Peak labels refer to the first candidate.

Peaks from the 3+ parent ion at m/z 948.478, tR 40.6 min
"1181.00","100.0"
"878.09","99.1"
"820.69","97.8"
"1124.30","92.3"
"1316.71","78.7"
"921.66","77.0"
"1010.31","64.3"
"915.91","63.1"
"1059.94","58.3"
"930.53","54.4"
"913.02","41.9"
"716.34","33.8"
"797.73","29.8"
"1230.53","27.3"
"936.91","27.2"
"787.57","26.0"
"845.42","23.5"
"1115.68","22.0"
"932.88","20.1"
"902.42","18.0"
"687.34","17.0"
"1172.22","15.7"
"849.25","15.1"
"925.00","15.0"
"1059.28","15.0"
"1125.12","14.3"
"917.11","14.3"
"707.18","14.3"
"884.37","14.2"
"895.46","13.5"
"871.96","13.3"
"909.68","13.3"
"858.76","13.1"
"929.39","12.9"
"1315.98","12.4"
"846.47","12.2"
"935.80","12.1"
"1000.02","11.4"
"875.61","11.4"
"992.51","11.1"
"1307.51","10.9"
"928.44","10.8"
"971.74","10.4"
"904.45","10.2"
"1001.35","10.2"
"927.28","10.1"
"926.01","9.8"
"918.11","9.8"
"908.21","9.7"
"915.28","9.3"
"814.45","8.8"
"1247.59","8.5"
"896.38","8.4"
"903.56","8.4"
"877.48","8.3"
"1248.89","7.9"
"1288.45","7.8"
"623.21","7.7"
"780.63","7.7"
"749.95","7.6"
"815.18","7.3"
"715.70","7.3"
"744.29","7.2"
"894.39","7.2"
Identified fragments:
m/z 716.34: y6
m/z 845.42: y7
m/z 884.37: y14 2+
m/z 913.02: y15 2+
m/z 1010.31: y16 2+
m/z 1059.94: y17 2+
m/z 1124.30: y18 2+
m/z 1181.00: y19 2+
m/z 878.09: y22 3+
m/z 1000.02: b17 2+
m/z 820.69: y13 2+ or y20 3+
m/z 846.47: y7 M+1
Putative peptide: VLGDVIEVH[+57.0215]GKHEERQDEHGFISR, 85%
Mods: carbamidomethylation on H9
Molecular formula: C122H191N39O40
Monoisotopic mass: 2842.4111 Da
Explained intensity: 42%
Taxon: Mus musculus

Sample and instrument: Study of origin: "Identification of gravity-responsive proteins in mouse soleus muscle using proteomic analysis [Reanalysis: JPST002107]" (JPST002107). The sample was sourced from Mus musculus. For digestion, trypsin was used. Fragmentation: CID; instrument: LTQ Orbitrap Elite. Low-resolution MS/MS; allow 0.5 m/z on fragment masses.